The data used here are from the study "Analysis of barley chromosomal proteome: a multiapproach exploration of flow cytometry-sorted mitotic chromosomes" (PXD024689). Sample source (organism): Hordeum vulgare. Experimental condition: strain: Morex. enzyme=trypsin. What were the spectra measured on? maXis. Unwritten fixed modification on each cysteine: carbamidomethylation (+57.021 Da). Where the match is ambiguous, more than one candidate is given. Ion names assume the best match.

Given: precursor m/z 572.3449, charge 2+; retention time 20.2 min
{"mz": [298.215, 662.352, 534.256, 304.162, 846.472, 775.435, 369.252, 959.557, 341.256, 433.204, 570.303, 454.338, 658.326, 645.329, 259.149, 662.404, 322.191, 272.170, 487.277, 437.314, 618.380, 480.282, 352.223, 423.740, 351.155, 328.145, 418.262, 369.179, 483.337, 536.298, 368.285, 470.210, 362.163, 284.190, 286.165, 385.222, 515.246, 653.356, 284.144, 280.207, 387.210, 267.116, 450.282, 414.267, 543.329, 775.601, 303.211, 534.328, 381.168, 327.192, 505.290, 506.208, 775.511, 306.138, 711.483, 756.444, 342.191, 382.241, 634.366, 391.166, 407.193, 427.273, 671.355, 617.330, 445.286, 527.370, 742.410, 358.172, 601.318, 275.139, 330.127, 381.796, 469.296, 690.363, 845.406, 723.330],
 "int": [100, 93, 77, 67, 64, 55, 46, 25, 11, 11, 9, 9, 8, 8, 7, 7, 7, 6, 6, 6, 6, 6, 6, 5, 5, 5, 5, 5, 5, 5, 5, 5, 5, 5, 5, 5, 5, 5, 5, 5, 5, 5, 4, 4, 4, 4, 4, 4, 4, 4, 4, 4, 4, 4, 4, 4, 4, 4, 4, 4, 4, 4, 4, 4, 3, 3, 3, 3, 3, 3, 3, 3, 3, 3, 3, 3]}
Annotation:
| m/z | ion |
|---|---|
| 280.207 | b3-H2O |
| 298.215 | b3 |
| 304.162 | y2 |
| 341.256 | a4 |
| 369.252 | b4 |
| 423.740 | y7++ |
| 433.204 | y3 |
| 480.282 | y8++ |
| 534.256 | y4 |
| 645.329 | y5-NH3 |
| 662.352 | y5 |
| 711.483 | b7 |
| 775.435 | y6 |
| 846.472 | y7 |
| 959.557 | y8 |
Candidates:
  ALLALKTEER 0.99
Mods: none | Formula: C50H90N14O16 | Mass error: +8.1 ppm | Explained intensity: 67% | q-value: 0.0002 | Protein's organism: Hordeum vulgare